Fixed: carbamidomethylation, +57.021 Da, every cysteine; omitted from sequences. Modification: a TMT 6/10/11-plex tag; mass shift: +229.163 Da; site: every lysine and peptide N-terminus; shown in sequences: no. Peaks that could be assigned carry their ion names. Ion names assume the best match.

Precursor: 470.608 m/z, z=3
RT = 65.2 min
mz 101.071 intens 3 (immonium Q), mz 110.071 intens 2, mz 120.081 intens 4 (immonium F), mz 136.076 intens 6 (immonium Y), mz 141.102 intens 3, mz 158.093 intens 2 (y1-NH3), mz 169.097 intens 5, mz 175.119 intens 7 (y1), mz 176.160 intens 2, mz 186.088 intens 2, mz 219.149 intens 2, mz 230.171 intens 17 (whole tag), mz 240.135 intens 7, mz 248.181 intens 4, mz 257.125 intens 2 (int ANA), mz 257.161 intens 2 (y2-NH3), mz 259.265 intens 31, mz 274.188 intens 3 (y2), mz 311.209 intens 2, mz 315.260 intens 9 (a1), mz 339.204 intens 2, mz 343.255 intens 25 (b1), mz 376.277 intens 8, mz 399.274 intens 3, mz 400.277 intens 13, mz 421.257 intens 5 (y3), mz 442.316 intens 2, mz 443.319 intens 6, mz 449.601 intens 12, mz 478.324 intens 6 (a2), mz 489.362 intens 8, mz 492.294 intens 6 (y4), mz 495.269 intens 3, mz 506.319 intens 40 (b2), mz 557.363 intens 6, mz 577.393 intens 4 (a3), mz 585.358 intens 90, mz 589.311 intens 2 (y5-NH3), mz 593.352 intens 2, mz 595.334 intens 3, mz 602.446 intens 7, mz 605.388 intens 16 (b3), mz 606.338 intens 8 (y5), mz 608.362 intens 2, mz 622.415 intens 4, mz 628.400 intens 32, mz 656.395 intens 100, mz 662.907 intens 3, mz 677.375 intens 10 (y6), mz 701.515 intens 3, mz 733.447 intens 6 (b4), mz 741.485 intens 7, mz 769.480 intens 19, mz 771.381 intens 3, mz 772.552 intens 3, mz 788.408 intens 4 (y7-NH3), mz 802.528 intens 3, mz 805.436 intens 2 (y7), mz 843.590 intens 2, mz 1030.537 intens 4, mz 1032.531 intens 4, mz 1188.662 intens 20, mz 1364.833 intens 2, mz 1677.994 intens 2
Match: LYVQANAFVR (high)
Theoretical neutral mass: 1408.8030 Da; Intensity explained: 30%; Bond coverage: 9 of 9; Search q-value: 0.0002; From protein: Protein translocase subunit SecA (secA, P28366); Organism: Bacillus subtilis; Measured neutral mass: 1408.802 Da; Residues the ladder does not order: none

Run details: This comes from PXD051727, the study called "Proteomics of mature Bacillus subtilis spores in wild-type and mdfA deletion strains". The analysed material came from Bacillus subtilis PY79. The sample: strain: PY79; material: mature spores; extract: high pH reversed-phase peptide fraction; fraction: 7. Enzyme: trypsin. Which instrument? Orbitrap Fusion.